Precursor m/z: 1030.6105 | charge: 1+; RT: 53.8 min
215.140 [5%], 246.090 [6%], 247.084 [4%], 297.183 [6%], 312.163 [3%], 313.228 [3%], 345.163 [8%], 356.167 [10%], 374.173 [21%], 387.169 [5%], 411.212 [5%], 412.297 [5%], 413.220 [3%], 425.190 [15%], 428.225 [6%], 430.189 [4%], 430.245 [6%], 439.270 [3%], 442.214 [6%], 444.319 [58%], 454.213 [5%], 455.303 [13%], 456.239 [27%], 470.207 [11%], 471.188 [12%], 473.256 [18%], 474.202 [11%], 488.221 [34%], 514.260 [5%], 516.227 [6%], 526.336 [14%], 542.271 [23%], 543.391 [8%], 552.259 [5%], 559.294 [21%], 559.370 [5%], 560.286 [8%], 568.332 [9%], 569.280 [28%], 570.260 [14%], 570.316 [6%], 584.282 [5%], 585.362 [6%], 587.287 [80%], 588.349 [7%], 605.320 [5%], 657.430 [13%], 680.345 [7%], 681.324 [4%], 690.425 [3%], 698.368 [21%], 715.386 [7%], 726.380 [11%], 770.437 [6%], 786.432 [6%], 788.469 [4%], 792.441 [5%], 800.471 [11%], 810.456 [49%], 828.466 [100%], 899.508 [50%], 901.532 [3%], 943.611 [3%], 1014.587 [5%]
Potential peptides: {"ELMNVKLAL": 0.99}
Mods: none | Calculated monoisotopic mass: 1029.5893 Da | Precursor mass error: +13.6 ppm | Intensity explained: 69% | Bond coverage: 8 of 8 | Neutral mass: 1029.603 Da | Stretches of unproven order: none
Peak labels:
215.140 a2
246.090 internal MN
313.228 internal KLA
345.163 internal MNV
374.173 b3
412.297 internal VKLA
444.319 y4
455.303 internal NVKL
470.207 b4-H2O
471.188 b4-NH3
473.256 internal MNVK
488.221 b4
543.391 y5
559.294 a5
569.280 b5-H2O
570.260 b5-NH3
587.287 b5
657.430 y6
698.368 b6-NH3
715.386 b6
788.469 y7
800.471 a7
810.456 b7-H2O
828.466 b7
899.508 b8
901.532 y8

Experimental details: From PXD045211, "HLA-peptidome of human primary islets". organism=Homo sapiens. The study asks how interferon-alpha changes the HLA class I peptide repertoire presented by pancreatic beta cells, relevant to type 1 diabetes. This dataset holds the validation arm: HLA-I-bound peptides eluted from untreated primary human islet preparations from two non-diabetic donors, each injected twice. Experimental condition: material: pancreatic islets; clinical group: non-diabetic donor; treatment: none (untreated); extract: HLA class I-bound peptides (W6/32 immunoprecipitation). The peptides were measured without protease digestion. Data were collected on timsTOF SCP.